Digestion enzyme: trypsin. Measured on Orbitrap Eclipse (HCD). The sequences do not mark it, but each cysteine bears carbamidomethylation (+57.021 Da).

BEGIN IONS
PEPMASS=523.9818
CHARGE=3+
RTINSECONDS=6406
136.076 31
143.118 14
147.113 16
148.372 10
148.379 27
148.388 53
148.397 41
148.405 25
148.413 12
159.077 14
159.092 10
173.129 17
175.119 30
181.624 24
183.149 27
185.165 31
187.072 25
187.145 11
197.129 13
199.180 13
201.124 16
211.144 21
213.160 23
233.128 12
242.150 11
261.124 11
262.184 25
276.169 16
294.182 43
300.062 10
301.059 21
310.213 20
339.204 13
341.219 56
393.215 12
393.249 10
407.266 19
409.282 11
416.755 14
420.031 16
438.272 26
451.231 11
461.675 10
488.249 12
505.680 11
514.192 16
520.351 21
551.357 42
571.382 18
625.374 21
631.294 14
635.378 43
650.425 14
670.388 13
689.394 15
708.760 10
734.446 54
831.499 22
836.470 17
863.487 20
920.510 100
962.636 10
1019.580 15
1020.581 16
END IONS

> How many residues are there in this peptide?
14 residues in total.

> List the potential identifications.
  VLQPLVGEVDILFK 99%

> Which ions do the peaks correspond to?
y1 (147.113), a2 (185.165), b2 (213.160), y2-H2O (276.169), y2 (294.182), PLV internal (310.213), LQP internal (339.204), b3 (341.219), y3 (407.266), b4 (438.272), y4 (520.351), b5 (551.357), y5 (635.378), b6 (650.425), y12-H2O(2+) (670.388), y6 (734.446), y7 (863.487), y8 (920.510), y9 (1019.580), y9 iso1 (1020.581)

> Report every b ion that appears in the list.
b2, b3, b4, b5 and b6.

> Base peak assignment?
The peak at m/z 920.510 belongs to y8, i.e. the last 8 residues (GEVDILFK), charge 1+.